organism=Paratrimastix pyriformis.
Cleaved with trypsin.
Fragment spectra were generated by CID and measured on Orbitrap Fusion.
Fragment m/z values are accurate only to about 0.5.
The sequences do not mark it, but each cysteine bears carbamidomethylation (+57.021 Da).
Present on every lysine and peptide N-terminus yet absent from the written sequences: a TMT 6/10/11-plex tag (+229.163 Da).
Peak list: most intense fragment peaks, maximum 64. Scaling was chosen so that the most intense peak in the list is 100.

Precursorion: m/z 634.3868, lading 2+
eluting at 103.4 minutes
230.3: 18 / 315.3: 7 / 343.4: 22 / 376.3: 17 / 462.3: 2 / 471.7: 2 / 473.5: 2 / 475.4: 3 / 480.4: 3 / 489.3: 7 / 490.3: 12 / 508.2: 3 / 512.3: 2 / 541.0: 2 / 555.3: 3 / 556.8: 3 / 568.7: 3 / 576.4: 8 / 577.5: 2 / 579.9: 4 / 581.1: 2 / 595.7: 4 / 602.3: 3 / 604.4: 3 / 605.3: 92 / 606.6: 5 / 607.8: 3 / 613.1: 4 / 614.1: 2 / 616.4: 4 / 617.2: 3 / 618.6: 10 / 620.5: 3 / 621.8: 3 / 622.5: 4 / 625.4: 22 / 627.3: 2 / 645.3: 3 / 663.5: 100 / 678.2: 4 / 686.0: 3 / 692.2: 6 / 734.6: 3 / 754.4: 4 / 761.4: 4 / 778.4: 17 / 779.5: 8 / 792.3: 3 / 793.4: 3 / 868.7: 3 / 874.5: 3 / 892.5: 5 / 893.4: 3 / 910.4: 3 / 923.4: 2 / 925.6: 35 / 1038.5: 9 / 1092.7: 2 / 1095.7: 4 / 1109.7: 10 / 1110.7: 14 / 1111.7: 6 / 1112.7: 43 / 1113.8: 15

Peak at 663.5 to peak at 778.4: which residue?
Between the peaks lies a gap of 114.9, matching aspartate (D), for which the residue mass is 115.0.

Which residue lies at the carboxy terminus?
Lysine, i.e. K.

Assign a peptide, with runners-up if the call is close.
#1 LFDSSLK | 99%

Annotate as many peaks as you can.
a1 at 315.3 | b1 at 343.4 | y1 at 376.3 | a2 at 462.3 | y2 at 489.3 | b2 at 490.3 | y3 at 576.4 | b3 at 605.3 | prec-H2O++ at 625.4 | y4-H2O at 645.3 | y4 at 663.5 | y5 at 778.4 | b6-H2O at 874.5 | b6 at 892.5 | b6 M+1 at 893.4 | y6 at 925.6

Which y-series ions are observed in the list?
y1, y2, y3, y4, y5 and y6.

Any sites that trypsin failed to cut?
Missed sites: 0.